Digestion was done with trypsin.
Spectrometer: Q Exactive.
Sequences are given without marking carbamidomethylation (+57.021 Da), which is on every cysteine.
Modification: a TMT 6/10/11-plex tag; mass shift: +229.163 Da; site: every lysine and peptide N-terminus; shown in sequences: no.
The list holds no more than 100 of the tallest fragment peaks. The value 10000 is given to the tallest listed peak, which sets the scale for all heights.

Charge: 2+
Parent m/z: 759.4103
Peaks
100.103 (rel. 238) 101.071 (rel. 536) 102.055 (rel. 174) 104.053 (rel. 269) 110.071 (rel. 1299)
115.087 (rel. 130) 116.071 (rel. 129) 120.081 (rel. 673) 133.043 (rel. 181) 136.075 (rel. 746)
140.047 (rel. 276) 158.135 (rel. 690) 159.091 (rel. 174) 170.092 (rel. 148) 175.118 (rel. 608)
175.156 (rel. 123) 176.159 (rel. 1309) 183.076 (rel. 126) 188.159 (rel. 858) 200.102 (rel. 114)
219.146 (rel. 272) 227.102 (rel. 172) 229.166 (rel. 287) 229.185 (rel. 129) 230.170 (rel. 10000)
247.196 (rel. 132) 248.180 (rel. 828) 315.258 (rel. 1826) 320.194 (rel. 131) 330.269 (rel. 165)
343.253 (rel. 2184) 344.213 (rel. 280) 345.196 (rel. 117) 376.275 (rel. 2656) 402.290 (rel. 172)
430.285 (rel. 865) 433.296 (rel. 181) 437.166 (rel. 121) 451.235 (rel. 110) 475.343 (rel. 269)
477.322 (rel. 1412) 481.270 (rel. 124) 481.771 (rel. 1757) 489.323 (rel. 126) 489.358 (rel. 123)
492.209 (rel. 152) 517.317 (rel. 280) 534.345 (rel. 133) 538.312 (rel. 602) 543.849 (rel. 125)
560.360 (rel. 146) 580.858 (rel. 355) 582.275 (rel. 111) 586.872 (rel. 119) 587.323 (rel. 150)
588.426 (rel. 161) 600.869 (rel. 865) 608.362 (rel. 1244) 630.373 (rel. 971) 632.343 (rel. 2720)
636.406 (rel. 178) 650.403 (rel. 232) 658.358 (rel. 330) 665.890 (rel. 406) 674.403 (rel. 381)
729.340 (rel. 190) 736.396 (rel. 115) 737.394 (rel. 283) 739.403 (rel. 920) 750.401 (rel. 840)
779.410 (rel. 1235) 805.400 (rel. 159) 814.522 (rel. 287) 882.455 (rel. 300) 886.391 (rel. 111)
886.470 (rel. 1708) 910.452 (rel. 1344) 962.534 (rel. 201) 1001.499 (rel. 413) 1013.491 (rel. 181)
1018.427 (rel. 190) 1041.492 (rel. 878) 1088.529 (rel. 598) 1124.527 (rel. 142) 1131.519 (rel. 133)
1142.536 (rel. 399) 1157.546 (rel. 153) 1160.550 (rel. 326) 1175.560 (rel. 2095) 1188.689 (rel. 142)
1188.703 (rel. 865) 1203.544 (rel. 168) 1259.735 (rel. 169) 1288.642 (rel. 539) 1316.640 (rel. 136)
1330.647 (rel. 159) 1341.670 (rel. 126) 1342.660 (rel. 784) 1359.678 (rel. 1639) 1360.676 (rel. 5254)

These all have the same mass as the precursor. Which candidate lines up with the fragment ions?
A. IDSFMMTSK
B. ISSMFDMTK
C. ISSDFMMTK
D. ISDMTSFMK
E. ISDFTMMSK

Result: C, ISSDFMMTK. Matched b and y ions: 4 for A, 12 for B, 16 for C, 6 for D and 6 for E.

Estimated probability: 99%
Fragment matches: cleaved tag (230.170), b4+ (632.343), y1+ (376.275), b1+ (343.253), y8+ (1175.560), a1+ (315.258), y5+ (886.470), y2+ (477.322), b6+ (910.452), y3+ (608.362), b5+ (779.410), y4+ (739.403), b7+ (1041.492), b2+ (430.285), p-H2O++ (750.401), Imm-F (120.081), y7+ (1088.529), y6+ (1001.499), b8+ (1142.536), a6+ (882.455), b3+ (517.317), Imm-M (104.053), a7+ (1013.491), a2+ (402.290), y8-H2O+ (1157.546), b8-H2O+ (1124.527), a3+ (489.323), SSDF internal (437.166)